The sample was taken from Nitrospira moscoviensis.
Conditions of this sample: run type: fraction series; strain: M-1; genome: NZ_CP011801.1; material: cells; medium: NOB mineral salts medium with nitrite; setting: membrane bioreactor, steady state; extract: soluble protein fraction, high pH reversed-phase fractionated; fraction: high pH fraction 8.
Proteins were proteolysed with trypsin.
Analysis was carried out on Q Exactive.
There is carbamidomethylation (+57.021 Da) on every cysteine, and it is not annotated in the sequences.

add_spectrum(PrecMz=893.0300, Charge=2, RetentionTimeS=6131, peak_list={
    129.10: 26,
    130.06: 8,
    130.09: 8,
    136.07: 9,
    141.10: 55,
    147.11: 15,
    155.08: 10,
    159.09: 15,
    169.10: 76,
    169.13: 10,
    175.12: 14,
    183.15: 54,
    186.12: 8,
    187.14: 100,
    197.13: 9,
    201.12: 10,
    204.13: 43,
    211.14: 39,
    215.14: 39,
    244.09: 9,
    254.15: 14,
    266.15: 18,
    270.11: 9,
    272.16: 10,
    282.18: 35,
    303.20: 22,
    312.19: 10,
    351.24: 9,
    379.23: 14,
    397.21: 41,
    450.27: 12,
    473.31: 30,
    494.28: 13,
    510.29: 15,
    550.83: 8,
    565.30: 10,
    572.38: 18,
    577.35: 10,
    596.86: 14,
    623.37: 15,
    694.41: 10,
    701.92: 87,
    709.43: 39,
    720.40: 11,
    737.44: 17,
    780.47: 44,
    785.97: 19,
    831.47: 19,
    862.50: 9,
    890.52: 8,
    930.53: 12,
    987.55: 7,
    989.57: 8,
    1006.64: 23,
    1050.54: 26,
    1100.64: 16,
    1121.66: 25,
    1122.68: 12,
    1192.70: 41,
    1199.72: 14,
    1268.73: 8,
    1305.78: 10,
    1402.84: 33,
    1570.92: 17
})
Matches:
- TIPAPLADLLAHVGLVGK, 99%
Share of listed intensity explained: 77%
Protein match: Fructose-1,6-bisphosphatase class 1 (fbp, A0A0K2GFZ5)
Position in protein: 13-30
Residues whose order the peaks leave open: T1-I2, G14-L15
Peak annotations: 147.11 (y_1), 204.13 (y_2), 303.20 (y_3), 473.31 (y_5), 572.38 (y_6), 709.43 (y_7), 780.47 (y_8), 1006.64 (y_10), 1121.66 (y_11), 1192.70 (y_12), 596.86 (y_12^2+), 1305.78 (y_13), 1402.84 (y_14), 701.92 (y_14^2+), 737.44 (y_15^2+), 1570.92 (y_16), 785.97 (y_16^2+), 215.14 (b_2), 312.19 (b_3), 129.10 (y_1-H2O), 130.09 (y_1-NH3), 186.12 (y_2-H2O), 197.13 (b_2-H2O), 187.14 (a_2), 141.10 (internal-PA-CO), 169.10 (internal-PA), 183.15 (internal-IP-CO), 211.14 (internal-IP), 266.15 (internal-PAP), 282.18 (internal-IPA), 379.23 (internal-IPAP), 397.21 (internal-PLAD), 510.29 (internal-PLADL), 565.30 (internal-PAPLAD), 623.37 (internal-PLADLL)